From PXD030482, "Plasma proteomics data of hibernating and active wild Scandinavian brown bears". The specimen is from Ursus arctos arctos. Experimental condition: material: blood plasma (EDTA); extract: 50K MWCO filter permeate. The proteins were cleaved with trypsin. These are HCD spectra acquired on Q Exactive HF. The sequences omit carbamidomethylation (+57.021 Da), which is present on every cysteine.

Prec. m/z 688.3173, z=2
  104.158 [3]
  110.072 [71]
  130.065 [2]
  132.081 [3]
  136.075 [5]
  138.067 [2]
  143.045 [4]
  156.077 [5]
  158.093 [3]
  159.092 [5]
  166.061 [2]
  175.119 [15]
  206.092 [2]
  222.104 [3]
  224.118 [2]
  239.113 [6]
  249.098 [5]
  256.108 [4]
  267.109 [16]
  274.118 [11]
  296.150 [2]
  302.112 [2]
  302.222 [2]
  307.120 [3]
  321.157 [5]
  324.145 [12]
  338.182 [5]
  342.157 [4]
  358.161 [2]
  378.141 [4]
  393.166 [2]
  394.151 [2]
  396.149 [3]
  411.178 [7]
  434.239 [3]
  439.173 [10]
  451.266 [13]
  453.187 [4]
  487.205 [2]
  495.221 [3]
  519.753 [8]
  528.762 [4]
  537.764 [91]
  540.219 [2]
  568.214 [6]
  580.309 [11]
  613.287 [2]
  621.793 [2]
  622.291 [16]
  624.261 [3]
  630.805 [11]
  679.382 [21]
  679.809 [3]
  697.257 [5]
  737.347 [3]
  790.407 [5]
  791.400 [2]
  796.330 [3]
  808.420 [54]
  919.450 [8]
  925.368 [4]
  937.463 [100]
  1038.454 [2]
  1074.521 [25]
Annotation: 175.119: y1 +R; 338.182: y2 +Y; 451.266: y3 +L; 580.309: y4 +E; 679.382: y5 +V; 808.420: y6 +E; 937.463: y7 +E; 1074.521: y8 +H; 537.764: y8++; 630.805: y9++ +W; 302.112: b2 +N(deam)W; 439.173: b3 +H; 568.214: b4 +E; 697.257: b5 +E; 796.330: b6 +V; 925.368: b7 +E; 1038.454: b8 +L; 158.093: y1-NH3; 321.157: y2-NH3; 434.239: y3-NH3; 790.407: y6-H2O; 791.400: y6-NH3; 919.450: y7-H2O; 528.762: y8-H2O++; 621.793: y9-H2O++; 622.291: y9-NH3++; 274.118: a2; 411.178: a3; 540.219: a4; 679.809: precursor-NH3++; 239.113: int(HE-CO); 249.098: int(HE-H2O); 267.109: int(HE); 296.150: int(WH-CO); 324.145: int(WH); 358.161: int(EEV); 378.141: int(HEE-H2O); 396.149: int(HEE); 453.187: int(WHE); 487.205: int(EEVE); 495.221: int(HEEV); 110.072: imm(H); 136.075: imm(Y); 159.092: imm(W)
Shortlist:
#1 N(deam)WHEEVELYR - 99%
Elemental formula: C62H86N16O20
Theoretical neutral mass: 1374.6204 Da
Intensity explained: 91%
Bond coverage: 9 of 9
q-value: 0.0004
Neutral mass: 1374.620 Da